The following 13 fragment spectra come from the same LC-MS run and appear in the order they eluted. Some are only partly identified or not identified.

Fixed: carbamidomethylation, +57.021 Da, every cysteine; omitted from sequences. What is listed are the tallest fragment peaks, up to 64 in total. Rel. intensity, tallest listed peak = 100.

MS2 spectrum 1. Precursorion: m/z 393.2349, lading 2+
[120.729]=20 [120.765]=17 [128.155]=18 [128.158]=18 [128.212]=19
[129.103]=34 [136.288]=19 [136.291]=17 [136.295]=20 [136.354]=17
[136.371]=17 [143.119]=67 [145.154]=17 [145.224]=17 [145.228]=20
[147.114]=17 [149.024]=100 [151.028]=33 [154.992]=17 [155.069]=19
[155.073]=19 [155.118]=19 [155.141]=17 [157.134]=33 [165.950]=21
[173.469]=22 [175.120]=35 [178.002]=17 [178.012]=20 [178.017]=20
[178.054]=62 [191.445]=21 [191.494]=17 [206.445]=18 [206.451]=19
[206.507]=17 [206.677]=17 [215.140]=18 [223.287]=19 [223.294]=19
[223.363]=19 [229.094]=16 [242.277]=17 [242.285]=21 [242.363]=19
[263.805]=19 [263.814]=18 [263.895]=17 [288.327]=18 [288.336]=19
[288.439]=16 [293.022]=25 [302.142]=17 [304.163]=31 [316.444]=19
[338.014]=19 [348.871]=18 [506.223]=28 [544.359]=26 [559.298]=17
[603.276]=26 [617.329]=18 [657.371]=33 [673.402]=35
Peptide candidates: no reliable match

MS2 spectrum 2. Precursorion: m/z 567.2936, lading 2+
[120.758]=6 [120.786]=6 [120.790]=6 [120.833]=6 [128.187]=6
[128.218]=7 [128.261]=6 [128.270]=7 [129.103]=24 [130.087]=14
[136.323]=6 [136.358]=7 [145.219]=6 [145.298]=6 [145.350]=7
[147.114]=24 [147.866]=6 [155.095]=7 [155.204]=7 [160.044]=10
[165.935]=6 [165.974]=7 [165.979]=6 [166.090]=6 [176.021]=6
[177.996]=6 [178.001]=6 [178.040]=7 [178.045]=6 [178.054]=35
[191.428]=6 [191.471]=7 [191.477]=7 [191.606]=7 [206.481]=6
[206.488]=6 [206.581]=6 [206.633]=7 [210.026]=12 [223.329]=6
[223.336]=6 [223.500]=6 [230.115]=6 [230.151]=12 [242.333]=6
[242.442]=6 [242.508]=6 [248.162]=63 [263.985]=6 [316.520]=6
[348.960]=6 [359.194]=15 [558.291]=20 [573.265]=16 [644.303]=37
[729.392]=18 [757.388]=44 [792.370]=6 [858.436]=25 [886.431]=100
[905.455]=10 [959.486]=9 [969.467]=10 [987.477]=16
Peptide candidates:
1) RETGEALETK	fairly high
Theoretical neutral mass: 1132.5724 Da
Stretches of unproven order: R1-E5
Ions assigned:
ion	m/z
y1 +K	147.114
y2 +T	248.162
b5	573.265
b6 +A	644.303
b7 +L	757.388
b8 +E	886.431
b9 +T	987.477
y1-H2O	129.103
y1-NH3	130.087
y2-H2O	230.151
y3-H2O	359.194
b9-H2O	969.467
a7	729.392
a8	858.436
a9	959.486
p-H2O++	558.291

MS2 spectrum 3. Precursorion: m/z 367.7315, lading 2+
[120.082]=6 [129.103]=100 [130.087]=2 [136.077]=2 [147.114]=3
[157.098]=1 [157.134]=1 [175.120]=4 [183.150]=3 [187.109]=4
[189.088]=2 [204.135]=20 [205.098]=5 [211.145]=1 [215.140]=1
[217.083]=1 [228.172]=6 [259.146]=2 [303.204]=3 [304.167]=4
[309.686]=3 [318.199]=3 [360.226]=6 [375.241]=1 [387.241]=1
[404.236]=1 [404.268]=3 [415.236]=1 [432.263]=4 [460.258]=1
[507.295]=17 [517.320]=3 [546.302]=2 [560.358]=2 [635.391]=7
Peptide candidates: unknown

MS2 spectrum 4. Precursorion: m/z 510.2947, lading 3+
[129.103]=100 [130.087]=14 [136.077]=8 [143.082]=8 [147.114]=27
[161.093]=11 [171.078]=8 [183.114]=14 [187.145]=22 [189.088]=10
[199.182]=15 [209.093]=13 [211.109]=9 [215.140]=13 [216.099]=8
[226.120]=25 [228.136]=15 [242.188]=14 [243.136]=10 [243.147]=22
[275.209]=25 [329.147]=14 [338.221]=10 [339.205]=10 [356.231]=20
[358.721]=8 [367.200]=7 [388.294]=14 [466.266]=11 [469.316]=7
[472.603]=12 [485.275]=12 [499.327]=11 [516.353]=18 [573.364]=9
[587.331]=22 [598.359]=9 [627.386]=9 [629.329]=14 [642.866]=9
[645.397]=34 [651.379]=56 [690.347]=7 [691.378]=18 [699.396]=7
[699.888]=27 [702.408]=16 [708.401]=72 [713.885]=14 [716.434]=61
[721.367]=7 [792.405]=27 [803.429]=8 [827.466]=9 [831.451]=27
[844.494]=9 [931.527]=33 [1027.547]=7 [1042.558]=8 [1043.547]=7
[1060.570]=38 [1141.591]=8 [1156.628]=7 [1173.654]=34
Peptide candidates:
1) QVVEGVKSGDKAAIK	medium
Ions assigned:
ion	m/z
y1 +K	147.114
y6	645.397
y13++	651.379
b2 +QV	228.136
b8	827.466
y1-H2O	129.103
y1-NH3	130.087
y2-H2O	242.188
y6-H2O	627.386
y13-NH3++	642.866
b2-NH3	211.109

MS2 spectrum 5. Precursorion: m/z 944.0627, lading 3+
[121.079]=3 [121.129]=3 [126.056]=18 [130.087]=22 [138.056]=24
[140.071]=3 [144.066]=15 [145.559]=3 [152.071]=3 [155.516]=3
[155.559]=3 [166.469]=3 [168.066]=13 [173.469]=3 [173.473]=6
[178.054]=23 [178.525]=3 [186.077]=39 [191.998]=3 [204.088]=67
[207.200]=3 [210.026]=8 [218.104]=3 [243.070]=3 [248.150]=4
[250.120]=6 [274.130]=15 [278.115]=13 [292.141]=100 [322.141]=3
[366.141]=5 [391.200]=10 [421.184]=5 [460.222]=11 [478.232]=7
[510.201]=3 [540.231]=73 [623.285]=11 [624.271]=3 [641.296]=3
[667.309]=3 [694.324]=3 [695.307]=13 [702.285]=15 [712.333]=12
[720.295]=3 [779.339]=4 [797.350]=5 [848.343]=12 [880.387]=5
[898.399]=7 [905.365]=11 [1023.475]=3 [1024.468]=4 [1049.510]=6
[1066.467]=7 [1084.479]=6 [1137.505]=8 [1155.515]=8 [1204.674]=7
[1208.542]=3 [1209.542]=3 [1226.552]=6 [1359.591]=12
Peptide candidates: no peptide assigned

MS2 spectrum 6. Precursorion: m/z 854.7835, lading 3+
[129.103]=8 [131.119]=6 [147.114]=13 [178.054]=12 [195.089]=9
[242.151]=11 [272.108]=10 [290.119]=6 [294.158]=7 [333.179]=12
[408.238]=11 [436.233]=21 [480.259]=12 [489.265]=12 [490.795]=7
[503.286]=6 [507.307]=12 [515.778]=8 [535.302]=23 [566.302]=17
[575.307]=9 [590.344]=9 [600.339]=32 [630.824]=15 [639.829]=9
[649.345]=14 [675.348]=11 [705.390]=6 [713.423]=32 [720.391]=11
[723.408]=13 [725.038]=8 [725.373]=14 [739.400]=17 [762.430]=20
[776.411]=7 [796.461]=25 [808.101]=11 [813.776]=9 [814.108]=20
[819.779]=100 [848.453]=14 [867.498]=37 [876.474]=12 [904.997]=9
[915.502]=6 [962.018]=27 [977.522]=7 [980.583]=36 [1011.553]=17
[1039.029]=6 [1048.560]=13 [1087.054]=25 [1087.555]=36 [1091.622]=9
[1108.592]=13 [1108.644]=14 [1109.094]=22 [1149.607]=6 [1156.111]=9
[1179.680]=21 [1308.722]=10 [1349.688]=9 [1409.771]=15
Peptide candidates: not identified

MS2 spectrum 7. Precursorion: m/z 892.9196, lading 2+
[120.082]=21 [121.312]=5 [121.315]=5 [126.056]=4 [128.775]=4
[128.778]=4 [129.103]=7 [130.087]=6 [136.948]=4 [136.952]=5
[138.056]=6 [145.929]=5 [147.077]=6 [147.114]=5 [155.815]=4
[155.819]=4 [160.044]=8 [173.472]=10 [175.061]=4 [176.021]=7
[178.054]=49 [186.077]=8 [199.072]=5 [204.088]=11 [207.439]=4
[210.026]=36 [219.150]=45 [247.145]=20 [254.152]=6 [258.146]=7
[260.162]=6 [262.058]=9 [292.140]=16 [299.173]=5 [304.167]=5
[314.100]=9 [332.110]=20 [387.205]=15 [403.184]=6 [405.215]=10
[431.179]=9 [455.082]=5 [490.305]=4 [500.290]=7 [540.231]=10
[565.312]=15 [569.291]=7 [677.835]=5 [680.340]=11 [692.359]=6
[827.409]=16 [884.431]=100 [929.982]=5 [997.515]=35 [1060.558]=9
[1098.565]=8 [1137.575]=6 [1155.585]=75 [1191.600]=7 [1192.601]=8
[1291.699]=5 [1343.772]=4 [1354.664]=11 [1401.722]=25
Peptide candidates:
1) DTDVYMDEVKEAIEK	fairly high
Theoretical neutral mass: 1783.8186 Da
Stretches of unproven order: D1-D3, D7-E14
Ions assigned:
ion	m/z
y1 +K	147.114
y9	1060.558
y10 +M	1191.600
y11 +Y	1354.664
y11++	677.835
b3 +DTD	332.110
b4 +V	431.179
y1-H2O	129.103
y1-NH3	130.087
y2-H2O	258.146
b2-H2O	199.072
b3-H2O	314.100
a4	403.184
y10 iso1	1192.601

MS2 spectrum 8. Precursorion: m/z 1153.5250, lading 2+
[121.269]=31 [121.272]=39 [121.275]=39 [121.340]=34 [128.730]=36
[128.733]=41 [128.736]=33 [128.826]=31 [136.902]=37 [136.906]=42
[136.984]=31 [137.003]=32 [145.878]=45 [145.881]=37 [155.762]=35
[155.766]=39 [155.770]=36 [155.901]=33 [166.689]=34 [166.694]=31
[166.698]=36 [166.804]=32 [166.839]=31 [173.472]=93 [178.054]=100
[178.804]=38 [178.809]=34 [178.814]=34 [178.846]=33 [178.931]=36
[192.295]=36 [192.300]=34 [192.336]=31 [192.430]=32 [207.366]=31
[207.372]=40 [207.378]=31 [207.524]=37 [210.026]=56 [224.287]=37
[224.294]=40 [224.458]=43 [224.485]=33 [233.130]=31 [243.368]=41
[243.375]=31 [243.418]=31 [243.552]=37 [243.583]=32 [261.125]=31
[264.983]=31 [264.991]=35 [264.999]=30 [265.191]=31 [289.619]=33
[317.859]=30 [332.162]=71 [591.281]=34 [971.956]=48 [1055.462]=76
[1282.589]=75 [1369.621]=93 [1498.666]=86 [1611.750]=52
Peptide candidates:
1) EYAPYAIESGAVCVDNSSAFR	fairly high
Theoretical neutral mass: 2305.0321 Da
Stretches of unproven order: E1-A3, P4-A6, G10-V12, C13-R21
Ions assigned:
ion	m/z
y9	1055.462
y12 +GAV	1282.589
y13 +S	1369.621
y14 +E	1498.666
y15 +I	1611.750
y18++ +PYA	971.956

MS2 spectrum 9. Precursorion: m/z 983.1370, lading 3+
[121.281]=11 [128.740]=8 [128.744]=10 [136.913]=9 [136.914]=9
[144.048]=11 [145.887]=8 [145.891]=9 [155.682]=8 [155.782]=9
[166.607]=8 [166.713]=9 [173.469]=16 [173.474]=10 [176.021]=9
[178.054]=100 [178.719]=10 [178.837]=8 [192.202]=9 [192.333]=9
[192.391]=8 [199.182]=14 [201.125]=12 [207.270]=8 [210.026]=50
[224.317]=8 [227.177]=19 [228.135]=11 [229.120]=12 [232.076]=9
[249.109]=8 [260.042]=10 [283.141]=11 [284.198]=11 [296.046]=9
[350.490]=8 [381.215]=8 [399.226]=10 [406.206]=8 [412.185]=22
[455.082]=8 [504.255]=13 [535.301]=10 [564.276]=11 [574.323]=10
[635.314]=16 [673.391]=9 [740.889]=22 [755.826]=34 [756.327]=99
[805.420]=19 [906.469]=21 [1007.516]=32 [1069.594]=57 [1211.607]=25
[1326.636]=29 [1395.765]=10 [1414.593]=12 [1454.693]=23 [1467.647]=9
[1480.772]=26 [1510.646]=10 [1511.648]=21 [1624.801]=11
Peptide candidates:
1) ACWKEGFGSIAEMPANEPGEIVELNAK	low
Ions assigned:
ion	m/z
y5	574.323
y6 +V	673.391
y10	1069.594
y10++	535.301
y14	1480.772
y14++	740.889
b2 +AC	232.076
b13	1467.647
y2-NH3	201.125

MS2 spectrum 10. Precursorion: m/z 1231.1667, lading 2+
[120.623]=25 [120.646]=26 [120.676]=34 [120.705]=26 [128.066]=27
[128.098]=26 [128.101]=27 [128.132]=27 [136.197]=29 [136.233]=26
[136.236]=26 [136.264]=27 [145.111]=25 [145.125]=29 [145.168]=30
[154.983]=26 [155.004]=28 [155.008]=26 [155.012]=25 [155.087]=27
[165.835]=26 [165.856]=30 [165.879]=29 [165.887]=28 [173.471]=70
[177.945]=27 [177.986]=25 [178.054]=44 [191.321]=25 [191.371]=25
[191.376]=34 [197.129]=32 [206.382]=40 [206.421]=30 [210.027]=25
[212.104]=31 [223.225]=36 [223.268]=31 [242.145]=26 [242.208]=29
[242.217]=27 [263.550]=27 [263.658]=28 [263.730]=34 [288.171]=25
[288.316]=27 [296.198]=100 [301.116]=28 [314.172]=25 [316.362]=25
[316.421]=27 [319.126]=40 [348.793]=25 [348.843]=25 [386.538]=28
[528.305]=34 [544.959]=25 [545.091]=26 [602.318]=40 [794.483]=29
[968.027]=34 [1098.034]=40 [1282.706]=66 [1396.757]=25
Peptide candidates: not identified

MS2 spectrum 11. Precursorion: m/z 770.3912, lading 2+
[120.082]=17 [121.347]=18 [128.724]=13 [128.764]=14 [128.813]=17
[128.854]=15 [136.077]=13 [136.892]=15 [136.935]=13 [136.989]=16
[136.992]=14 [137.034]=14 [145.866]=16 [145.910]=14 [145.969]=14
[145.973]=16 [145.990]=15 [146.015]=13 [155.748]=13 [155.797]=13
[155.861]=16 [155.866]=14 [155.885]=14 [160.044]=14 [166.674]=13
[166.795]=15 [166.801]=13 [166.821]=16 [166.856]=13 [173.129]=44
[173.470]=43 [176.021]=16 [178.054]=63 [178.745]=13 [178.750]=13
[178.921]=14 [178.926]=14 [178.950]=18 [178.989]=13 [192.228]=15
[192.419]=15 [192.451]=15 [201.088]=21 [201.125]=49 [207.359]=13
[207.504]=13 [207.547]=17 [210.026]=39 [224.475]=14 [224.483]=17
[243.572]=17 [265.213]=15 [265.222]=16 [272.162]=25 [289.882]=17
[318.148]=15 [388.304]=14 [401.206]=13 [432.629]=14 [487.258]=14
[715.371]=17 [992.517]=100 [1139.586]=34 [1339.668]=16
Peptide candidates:
1) SLAEFPLEFLDMK	low
Ions assigned:
ion	m/z
y8	992.517
y9 +F	1139.586
y11 +AE	1339.668
b2 +SL	201.125
b3 +A	272.162
b4 +E	401.206
a2	173.129
int EFPL	487.258
int PLEFLD	715.371
imm(F)	120.082

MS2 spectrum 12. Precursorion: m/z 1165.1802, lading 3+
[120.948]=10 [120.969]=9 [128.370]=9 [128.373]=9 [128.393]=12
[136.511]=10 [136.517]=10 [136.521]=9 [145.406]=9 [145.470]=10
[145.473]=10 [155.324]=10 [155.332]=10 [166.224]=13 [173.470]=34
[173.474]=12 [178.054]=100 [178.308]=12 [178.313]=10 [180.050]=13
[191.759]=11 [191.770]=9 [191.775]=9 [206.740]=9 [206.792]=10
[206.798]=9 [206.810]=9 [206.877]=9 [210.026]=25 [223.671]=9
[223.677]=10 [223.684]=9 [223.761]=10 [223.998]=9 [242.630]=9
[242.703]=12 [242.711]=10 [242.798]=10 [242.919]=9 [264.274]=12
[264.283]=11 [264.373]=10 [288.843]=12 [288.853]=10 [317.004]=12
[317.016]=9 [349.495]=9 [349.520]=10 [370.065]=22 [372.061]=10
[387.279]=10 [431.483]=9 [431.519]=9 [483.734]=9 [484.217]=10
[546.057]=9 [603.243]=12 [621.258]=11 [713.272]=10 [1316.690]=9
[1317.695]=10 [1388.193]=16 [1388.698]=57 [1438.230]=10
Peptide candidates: unassigned

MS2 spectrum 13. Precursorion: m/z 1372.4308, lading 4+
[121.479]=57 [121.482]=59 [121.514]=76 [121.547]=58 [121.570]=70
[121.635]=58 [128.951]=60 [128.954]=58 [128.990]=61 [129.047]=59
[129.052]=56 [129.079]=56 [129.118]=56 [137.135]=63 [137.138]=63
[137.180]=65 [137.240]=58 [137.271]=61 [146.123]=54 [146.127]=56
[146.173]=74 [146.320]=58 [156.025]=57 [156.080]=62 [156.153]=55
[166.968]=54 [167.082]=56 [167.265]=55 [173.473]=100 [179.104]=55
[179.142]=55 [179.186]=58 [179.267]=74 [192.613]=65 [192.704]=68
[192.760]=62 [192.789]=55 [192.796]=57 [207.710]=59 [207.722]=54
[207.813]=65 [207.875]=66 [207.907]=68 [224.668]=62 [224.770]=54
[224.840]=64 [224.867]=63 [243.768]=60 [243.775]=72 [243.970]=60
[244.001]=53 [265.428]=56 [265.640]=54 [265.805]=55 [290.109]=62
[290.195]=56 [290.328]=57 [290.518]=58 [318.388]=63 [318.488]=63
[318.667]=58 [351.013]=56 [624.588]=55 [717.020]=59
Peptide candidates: not identified

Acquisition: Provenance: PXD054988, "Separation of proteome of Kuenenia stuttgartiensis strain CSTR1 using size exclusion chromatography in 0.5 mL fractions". The sample comes from Candidatus Kuenenia stuttgartensis. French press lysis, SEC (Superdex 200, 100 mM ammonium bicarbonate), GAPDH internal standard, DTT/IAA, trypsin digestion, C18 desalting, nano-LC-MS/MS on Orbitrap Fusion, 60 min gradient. The sample: run type: fraction series; strain: CSTR1; material: cell extract; extract: size exclusion fraction F3 (0.5 mL); fraction: F3. The peptides come from proteins digested with trypsin. For these measurements the instrument was Orbitrap Fusion and fragmentation was done by HCD.